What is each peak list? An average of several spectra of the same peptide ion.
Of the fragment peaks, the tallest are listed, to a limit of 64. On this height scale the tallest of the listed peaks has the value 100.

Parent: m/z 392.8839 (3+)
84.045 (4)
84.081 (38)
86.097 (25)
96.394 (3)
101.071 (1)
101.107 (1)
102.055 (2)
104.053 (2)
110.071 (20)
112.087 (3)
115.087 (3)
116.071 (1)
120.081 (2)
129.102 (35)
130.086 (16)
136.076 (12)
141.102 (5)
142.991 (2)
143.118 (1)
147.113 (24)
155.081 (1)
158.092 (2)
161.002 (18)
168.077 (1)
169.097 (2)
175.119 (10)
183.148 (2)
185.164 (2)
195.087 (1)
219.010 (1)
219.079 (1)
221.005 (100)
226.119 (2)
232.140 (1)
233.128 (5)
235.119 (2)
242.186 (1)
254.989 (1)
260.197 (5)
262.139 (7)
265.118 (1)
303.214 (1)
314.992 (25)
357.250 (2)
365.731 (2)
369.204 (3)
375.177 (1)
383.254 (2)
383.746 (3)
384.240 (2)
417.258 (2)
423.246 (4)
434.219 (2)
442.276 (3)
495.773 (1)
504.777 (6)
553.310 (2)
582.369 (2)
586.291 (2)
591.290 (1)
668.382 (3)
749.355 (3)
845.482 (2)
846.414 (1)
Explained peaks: 147.113 y1; 260.197 y2; 365.731 y6^2; 845.482 y7; 423.246 y7^2; 504.777 y8^2; 369.204 y9^3; 169.097 b2; 129.102 y1-H2O; 130.086 y1-NH3; 242.186 y2-H2O; 495.773 y8-H2O^2; 141.102 a2; 84.045 imm. E-H2O; 84.081 imm. K-NH3; 86.097 imm. L/I; 101.107 imm. K; 102.055 imm. E; 112.087 imm. R-NH3; 136.076 imm. Y
Likeliest peptide: APYN(deam)GRKEIK
Reliability: high
Other candidates: none close
PTMs: deamidation on N4
Calculated monoisotopic mass: 1175.6299 Da
Intensity explained: 43%
Bond coverage: 6 of 9
From protein: Enolase (eno, P0A6P9)
Protein positions: 420-429

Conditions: The sample was sourced from Escherichia coli. The data were collected using HCD fragmentation.